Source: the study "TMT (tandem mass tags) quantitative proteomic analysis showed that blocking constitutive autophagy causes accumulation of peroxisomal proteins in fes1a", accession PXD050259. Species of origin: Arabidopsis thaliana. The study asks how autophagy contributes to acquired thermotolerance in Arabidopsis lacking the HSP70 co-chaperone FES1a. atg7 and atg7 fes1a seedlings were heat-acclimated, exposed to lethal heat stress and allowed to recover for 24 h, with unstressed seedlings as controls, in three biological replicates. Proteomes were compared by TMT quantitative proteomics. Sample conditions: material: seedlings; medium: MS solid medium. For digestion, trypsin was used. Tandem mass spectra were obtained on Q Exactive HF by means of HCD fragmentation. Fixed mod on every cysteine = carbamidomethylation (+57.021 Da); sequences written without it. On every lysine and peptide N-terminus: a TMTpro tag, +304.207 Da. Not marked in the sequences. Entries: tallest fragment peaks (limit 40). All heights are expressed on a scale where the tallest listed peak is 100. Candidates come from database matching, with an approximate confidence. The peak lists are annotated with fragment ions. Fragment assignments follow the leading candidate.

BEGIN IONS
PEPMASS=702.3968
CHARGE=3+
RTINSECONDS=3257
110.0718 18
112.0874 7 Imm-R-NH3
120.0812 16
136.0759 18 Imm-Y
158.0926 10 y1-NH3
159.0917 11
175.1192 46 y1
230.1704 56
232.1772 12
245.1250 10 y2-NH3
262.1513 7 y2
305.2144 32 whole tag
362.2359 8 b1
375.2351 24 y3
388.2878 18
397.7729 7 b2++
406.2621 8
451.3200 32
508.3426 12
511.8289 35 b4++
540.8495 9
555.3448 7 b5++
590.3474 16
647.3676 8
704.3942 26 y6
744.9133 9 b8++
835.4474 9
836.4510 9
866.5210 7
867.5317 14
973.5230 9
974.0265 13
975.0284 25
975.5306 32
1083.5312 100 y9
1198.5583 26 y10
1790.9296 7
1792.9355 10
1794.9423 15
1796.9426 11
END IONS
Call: GKLN[Deamidated]SYESLELSR [99%]
Modifications: deamidation on N4
Precursor mass error: +1.2 ppm
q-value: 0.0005
Neutral mass: 2104.169 Da